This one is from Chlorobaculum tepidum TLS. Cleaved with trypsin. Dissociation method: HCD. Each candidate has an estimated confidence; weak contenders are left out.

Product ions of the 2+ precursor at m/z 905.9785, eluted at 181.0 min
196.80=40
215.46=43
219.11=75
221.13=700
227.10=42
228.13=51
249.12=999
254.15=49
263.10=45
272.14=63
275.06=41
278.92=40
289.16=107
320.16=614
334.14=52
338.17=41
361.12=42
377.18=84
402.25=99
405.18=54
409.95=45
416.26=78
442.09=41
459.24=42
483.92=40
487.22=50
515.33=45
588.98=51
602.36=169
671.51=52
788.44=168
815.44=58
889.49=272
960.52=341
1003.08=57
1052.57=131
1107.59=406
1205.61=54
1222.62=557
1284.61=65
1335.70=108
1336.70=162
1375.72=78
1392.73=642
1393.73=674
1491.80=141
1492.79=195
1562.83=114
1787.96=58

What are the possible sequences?
TFAVGIDFATWSLLNR
Posterior probability: 99%

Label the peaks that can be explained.
219.11 FA internal | 221.13 a2 | 228.13 LN internal | 249.12 b2 | 263.10 DF internal | 272.14 y2-17 | 289.16 y2 | 320.16 b3 | 334.14 DFA internal | 402.25 y3 | 515.33 y4 | 602.36 y5 | 788.44 y6 | 889.49 y7 | 960.52 y8 | 1107.59 y9 | 1205.61 y10-17 | 1222.62 y10 | 1335.70 y11 | 1336.70 y11 13C | 1392.73 y12 | 1393.73 y12 13C | 1491.80 y13 | 1492.79 y13 13C | 1562.83 y14